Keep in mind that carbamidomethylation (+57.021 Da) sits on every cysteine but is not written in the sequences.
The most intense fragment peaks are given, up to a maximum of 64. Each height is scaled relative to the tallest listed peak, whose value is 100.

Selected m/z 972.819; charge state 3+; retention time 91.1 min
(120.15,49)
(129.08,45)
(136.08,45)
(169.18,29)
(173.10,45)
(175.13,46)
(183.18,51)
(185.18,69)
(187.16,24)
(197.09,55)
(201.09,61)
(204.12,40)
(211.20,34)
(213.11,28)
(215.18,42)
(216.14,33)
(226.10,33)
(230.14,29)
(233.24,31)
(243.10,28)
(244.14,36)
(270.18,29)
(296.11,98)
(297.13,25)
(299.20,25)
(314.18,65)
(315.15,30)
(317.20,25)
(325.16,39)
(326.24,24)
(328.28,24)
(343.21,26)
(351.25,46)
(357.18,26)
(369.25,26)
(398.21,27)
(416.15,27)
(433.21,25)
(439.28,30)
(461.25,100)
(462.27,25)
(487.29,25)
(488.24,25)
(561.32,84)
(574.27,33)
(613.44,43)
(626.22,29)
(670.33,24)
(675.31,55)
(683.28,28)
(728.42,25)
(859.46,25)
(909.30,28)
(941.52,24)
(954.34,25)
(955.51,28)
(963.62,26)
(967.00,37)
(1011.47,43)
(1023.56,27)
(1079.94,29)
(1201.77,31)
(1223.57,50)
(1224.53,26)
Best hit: VTSQVNELLDFSEDRENLVDFYRK
Certainty: strong, 90%
Explained intensity: 24%; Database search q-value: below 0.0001; Order not fixed by the main ion series: V1-T2, S3-Q4, N6-E7, L9-D10, F11-D14, R15-V19, F21-K24
Labelled peaks: 613.44 (y4), 728.42 (y5), 670.33 (y10++), 909.30 (y14++), 1023.56 (y16++), 1079.94 (y17++), 1201.77 (y19++), 201.09 (b2), 416.15 (b4), 129.08 (y1-H2O), 270.18 (b3-H2O), 398.21 (b4-H2O), 173.10 (a2), 487.29 (a5), 120.15 (imm(F)), 136.08 (imm(Y))

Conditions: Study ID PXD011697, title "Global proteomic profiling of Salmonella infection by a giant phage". Organism of origin: Salmonella phage SPN3US. Conditions of this sample: material: cells; medium: M9CA medium with glucose. The proteins underwent trypsin digestion. The instrument used was Orbitrap Fusion Lumos. The fragment scans are low resolution (about ±0.5 m/z).